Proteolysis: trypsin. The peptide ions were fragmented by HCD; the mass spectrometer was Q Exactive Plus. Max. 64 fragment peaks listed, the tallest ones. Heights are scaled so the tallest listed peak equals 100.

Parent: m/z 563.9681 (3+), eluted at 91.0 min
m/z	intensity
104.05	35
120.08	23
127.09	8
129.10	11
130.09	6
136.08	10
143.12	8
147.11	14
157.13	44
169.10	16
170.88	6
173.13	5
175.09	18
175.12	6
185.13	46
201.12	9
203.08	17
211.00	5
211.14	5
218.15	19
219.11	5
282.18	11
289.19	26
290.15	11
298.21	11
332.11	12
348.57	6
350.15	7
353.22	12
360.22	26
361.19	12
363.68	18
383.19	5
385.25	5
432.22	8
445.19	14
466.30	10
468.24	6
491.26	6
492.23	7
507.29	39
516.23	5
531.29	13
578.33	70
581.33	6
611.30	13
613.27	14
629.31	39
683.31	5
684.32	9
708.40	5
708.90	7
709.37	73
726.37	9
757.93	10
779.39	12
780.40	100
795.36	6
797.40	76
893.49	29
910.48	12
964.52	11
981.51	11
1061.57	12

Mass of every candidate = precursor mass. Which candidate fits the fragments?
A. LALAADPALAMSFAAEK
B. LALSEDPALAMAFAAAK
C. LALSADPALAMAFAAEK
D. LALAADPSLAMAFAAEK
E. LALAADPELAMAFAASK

Pick B, LALSEDPALAMAFAAAK. Counting the matched b and y ions gives 3 for A, 20 for B, 4 for C, 3 for D and 3 for E.

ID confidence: confident
Labelled peaks: 147.11 y1, 218.15 y2, 289.19 y3, 360.22 y4, 507.29 y5, 578.33 y6, 709.37 y7, 780.40 y8, 893.49 y9, 964.52 y10, 1061.57 y11, 531.29 y11^2+, 185.13 b2, 298.21 b3, 385.25 b4, 629.31 b6, 726.37 b7, 797.40 b8, 910.48 b9, 981.51 b10, 129.10 y1-H2O, 130.09 y1-NH3, 201.12 y2-NH3, 611.30 b6-H2O, 779.39 b8-H2O, 157.13 a2, 169.10 internal PA, 175.09 internal AM-CO, 203.08 internal AM, 219.11 internal AF, 282.18 internal PAL, 290.15 internal AFA, 332.11 internal SED, 350.15 internal MAF, 353.22 internal PALA, 361.19 internal AFAA, 445.19 internal LSED, 104.05 imm. M, 120.08 imm. F